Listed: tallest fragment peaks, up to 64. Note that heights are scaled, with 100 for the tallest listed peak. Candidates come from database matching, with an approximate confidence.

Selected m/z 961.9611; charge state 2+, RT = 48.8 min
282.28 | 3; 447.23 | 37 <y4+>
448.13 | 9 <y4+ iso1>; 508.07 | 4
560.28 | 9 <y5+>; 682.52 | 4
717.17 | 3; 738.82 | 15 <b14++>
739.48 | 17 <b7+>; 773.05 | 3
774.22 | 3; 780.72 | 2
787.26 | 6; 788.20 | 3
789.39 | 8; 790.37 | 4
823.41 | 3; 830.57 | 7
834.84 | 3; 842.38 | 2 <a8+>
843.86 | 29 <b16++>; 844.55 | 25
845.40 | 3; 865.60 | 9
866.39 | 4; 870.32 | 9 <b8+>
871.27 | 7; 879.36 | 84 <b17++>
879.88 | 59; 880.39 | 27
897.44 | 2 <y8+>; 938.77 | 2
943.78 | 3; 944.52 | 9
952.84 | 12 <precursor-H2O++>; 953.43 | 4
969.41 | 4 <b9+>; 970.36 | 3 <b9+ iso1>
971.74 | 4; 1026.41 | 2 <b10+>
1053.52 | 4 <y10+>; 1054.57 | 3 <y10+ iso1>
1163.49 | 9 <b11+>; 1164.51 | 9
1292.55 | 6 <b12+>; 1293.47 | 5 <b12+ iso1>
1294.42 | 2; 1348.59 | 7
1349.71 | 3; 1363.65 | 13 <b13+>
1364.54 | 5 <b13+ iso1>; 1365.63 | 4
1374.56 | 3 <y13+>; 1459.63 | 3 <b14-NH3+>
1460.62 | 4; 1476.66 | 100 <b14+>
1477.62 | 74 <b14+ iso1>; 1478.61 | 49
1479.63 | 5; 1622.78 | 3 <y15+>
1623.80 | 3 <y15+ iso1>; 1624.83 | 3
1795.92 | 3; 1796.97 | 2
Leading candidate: KGDTFSCMVGHEALPLAF
Match confidence: secure
Modifications: none
Chemical formula: C86H131N21O25S2
Calculated mass: 1921.9066 Da
Mass error: +0.5 ppm
Explained intensity: 61%
Backbone bonds with an ion: 12 of 17
Organism: Homo sapiens
Specificity: one end was not made by the enzyme

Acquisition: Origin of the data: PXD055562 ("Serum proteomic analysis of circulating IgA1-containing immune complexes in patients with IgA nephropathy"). The sample was obtained from Homo sapiens. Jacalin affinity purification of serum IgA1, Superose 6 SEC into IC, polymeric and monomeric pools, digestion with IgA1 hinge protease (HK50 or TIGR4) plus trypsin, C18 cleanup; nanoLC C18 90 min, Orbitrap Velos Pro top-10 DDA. Recorded for this sample: material: blood serum; extract: monomeric IgA1 fraction. Cleaved with trypsin. Data were collected on LTQ Orbitrap Velos. Fragment m/z values are accurate only to about 0.5.